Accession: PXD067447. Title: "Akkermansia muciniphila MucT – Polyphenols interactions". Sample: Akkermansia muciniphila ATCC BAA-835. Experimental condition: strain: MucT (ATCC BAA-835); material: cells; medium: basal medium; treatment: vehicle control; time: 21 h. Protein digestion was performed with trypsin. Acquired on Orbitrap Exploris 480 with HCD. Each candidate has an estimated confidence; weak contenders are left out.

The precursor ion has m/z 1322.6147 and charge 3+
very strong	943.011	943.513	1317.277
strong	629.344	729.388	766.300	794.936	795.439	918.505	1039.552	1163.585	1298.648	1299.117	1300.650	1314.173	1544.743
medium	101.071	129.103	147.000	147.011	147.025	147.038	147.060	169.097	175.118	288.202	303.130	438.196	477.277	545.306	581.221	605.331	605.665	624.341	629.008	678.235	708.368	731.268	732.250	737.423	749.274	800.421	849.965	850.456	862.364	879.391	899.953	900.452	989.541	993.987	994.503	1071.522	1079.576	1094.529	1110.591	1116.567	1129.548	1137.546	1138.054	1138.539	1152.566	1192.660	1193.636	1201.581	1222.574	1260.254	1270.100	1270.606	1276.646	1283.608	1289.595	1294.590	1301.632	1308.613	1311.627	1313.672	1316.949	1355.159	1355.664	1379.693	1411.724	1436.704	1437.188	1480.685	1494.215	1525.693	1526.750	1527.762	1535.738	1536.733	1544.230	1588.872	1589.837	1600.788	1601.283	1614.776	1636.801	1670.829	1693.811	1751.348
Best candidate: TSNYDNAITNYLGHQSAESTKGSFCIC[Propionamide]APLYQELR [90%]
Chemical formula: C171H261N47O58S2
Calculated mass: 3964.8360 Da
Precursor mass error: -3.5 ppm
Bonds covered: 21 of 34
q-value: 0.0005
Protein match: Bifunctional purine biosynthesis protein PurH (purH, B2URE6)
Residues: 181-215
Neutral mass: 3964.822 Da
Residues whose order the peaks leave open: T1-N3, Y4-D5, N6-A7, T9-N10, L12-G13, S16-E18, S19-T20, G22-S23, C25-I26, P29-L30, Q32-E33
Interpreted peaks: 101.071: immonium Q, 175.118: y1, 288.202: y2, 303.130: b3, 545.306: y4, 581.221: b5, 678.235: b6-NH3, 708.368: y5, 749.274: b7-NH3, 766.300: b7, 862.364: b8-NH3, 879.391: b8, 899.953: y15 2+, 900.452: y15 2+ 13C, 918.505: y7, 989.541: y8, 993.987: y17 2+, 1137.546: y20 2+, 1138.054: y20 2+ 13C, 1163.585: y9, 1201.581: y21 2+, 1270.100: y22 2+, 1270.606: y22 2+ 13C, 1289.595: y23-H2O 2+, 1316.949: p-NH3 3+, 1317.277: p-NH3 3+ 13C, 1355.159: y24 2+, 1355.664: y24 2+ 13C, 1379.693: y11, 1436.704: y25 2+, 1526.750: y12, 1527.762: y12 13C, 1535.738: y27-NH3 2+, 1544.230: y27 2+, 1544.743: y27 2+ 13C, 1600.788: y28 2+, 1601.283: y28 2+ 13C, 1670.829: y14